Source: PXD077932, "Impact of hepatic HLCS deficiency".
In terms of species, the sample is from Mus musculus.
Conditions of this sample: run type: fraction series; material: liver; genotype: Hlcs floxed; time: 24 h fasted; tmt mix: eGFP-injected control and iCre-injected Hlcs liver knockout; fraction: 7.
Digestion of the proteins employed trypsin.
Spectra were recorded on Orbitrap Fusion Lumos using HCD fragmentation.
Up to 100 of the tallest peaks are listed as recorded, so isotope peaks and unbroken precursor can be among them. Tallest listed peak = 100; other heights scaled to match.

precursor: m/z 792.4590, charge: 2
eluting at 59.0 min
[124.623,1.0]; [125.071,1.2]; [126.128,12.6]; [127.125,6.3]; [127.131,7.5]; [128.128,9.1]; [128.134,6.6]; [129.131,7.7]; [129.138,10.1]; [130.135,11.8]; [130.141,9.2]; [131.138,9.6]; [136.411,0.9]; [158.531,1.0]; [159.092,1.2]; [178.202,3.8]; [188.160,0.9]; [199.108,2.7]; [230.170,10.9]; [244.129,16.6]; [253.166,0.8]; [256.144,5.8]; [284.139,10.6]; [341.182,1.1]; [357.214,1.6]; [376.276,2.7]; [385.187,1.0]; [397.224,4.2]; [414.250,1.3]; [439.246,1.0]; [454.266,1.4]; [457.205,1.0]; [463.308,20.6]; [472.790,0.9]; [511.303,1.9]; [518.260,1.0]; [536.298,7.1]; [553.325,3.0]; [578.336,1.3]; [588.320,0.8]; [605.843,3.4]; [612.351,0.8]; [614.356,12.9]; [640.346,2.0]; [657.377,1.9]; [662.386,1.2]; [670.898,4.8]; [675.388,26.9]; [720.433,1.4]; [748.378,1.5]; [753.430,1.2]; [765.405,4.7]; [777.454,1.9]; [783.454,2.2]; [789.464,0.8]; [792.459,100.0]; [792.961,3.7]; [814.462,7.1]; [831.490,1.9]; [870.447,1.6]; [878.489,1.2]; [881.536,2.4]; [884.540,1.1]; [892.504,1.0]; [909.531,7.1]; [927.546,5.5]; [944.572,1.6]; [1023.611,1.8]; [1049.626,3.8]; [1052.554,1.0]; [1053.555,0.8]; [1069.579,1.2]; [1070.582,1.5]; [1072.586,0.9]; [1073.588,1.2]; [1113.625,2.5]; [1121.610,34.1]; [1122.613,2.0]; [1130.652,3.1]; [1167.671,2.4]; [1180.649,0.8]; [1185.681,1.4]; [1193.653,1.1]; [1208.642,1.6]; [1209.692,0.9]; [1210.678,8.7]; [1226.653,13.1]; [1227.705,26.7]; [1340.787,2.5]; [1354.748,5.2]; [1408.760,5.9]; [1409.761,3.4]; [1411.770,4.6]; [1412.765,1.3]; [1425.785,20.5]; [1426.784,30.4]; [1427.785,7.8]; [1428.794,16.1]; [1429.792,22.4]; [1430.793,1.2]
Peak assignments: 376.28 y1; 463.31 y2; 578.34 y3; 675.39 y4; 831.49 y5; 944.57 y6; 472.79 y6^2+; 1130.65 y7; 1227.71 y8; 614.36 y8^2+; 1340.79 y9; 670.90 y9^2+; 720.43 y10^2+; 244.13 b3; 357.21 b4; 454.27 b5; 640.35 b6; 753.43 b7; 909.53 b8; 1121.61 b10; 1208.64 b11; 657.38 y4-18; 814.46 y5-17; 927.55 y6-17; 1113.63 y7-17; 1209.69 y8-18; 1210.68 y8-17; 605.84 y8-17^2+; 662.39 y9-17^2+; 892.50 b8-17; 612.35 a6; 881.54 a8; 1180.65 a11; 783.45 precursor-18^2+; 792.46 precursor^2+; 256.14 int PW-28; 284.14 int PW; 397.22 int LPW; 553.33 int PWLR; 765.41 int PWLRPD; 159.09 immonium W; 230.17 whole tag; 126.13 reporter ion; 127.13 reporter ion; 127.13 reporter ion; 128.13 reporter ion; 128.13 reporter ion; 129.13 reporter ion; 129.14 reporter ion; 130.14 reporter ion; 130.14 reporter ion; 131.14 reporter ion; 792.96 precursor^2+ isotope; 1122.61 b10 isotope
Proposed sequence: SGVLPWLRPDSK[TMT6plex] [high, 99%]
Formula: C70[13C]4H119N18[15N]O19
Theoretical neutral mass: 1582.9034 Da
Error: +0.0 ppm
Share of listed intensity explained: 71%
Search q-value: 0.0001
Protein match: S-adenosylmethionine synthase isoform type-1 (Mat1a, Q91X83)
Protein positions: 171-182
Species: Mus musculus
Measured neutral mass: 1582.903 Da
Order not fixed by the main ion series: S1-G2